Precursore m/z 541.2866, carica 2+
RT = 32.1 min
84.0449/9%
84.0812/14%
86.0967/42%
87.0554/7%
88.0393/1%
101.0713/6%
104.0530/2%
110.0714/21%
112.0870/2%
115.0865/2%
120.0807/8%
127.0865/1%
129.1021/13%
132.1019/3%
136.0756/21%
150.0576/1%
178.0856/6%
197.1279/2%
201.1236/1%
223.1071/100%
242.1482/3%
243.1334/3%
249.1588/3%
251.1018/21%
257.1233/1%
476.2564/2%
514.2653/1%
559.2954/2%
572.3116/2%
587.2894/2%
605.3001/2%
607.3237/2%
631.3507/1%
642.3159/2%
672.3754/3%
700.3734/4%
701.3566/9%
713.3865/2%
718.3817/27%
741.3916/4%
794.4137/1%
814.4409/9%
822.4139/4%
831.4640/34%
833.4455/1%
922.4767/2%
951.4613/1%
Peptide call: SYISRTNQL
Reliability: 0.99
Formula: C46H76N14O16
Calculated mass: 1080.5564 Da
Matched intensity: 75%
Protein match: Protein ELYS (AHCTF1, Q8WYP5)
Residues whose order the peaks leave open: S1-Y2, T6-N7
Assigned peaks: Imm-Q-NH3 = 84.0449; Imm-L/I = 86.0967; Imm-N = 87.0554; Imm-Q = 101.0713; Imm-R-NH3 = 112.0870; y1 = 132.1019; Imm-Y = 136.0756; internal IS = 201.1236; a2 = 223.1071; y2-H2O = 242.1482; y2-NH3 = 243.1334; b2 = 251.1018; b5 = 607.3237; y5 = 631.3507; y6-H2O = 700.3734; y6-NH3 = 701.3566; y6 = 718.3817; a7 = 794.4137; y7-NH3 = 814.4409; b7 = 822.4139; y7 = 831.4640

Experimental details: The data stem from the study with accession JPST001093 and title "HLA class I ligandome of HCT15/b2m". Sample from Homo sapiens. HLA class I complexes immunoprecipitated from cells with W6/32 antibody; bound peptides eluted and analysed by LC-MS/MS on a Q Exactive. No protease digestion was performed before the peptides were measured. What were the spectra measured on? Q Exactive.